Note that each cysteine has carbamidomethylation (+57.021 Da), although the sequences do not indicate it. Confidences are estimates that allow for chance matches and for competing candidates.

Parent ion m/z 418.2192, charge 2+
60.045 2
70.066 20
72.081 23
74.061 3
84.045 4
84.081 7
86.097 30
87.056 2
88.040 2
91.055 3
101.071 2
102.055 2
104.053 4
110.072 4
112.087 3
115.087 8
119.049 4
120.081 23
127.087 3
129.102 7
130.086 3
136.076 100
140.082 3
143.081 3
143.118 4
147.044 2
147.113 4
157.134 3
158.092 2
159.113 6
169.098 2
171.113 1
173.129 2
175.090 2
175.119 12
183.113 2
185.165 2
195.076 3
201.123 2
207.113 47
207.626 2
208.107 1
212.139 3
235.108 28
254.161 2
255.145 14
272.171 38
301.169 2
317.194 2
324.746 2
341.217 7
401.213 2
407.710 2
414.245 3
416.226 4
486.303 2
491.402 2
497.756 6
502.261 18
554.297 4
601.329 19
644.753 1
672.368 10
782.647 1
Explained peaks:
70.066  immonium P
72.081  immonium V
74.061  immonium T
84.045  immonium E-H2O
102.055  immonium E
112.087  immonium R-NH3
136.076  immonium Y
143.118  internal AV-CO
158.092  y1-NH3
171.113  internal AV
173.129  internal VT-CO
175.119  y1
183.113  internal VT-H2O
201.123  internal VT
207.113  a2
235.108  b2
254.161  y2-H2O
255.145  y2-NH3
272.171  y2
301.169  y5^2+
401.213  y3
502.261  y4
601.329  y5
672.368  y6
Ranked matches:
1. YAVTEPR (0.99)
Elemental formula: C37H58N10O12
Calculated mass: 834.4236 Da
Mass error: +0.3 ppm
Intensity explained: 68%
Bond coverage: 6 of 6
Measured neutral mass: 834.424 Da
Order taken from the database: none

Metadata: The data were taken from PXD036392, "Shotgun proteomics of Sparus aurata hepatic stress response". In terms of species, the sample is from Sparus aurata. Sample details: material: liver; trial: overcrowding; time: 54 days. Proteolysis was carried out with trypsin. MS instrument: Q Exactive.